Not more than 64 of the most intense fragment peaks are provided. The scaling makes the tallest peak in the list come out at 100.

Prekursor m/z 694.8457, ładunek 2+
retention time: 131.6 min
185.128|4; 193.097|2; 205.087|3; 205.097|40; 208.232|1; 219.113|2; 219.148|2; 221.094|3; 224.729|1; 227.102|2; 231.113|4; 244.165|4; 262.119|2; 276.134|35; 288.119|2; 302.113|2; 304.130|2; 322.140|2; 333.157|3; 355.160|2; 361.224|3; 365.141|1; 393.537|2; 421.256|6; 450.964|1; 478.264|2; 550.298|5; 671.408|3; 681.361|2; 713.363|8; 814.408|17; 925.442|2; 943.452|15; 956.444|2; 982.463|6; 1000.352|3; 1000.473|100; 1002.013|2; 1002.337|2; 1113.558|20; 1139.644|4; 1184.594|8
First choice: GFAIGETYEFVR
Confidence: secure, 99%
Mods: none | Chemical formula: C65H93N15O19 | Theoretical neutral mass: 1387.6772 Da | Error: -0.3 ppm | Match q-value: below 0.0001 | Protein: Phosphoenolpyruvate-protein phosphotransferase (ptsI, Q8KFW6) | Observed mass: 1387.677 Da | Order taken from the database: G1-F2, F10-R12
Ions assigned: y8 at 1000.473 | b2 at 205.097 | b3 at 276.134 | y9 at 1113.558 | y6 at 814.408 | y7 at 943.452 | y10 at 1184.594 | y5 at 713.363 | y8-18 at 982.463 | y3 at 421.256 | y4 at 550.298 | int(AI) at 185.128 | y7-18 at 925.442 | int(GET) at 288.119 | int(FA) at 219.113

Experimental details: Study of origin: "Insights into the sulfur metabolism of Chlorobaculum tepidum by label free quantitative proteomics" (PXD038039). The sample derives from Chlorobaculum tepidum TLS. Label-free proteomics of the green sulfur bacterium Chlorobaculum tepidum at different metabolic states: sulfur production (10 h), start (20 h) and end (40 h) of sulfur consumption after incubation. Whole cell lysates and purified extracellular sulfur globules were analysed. Experimental condition: material: whole cell lysate; time: 40 hours post incubation. Enzyme: trypsin. Peptide fragmentation: HCD.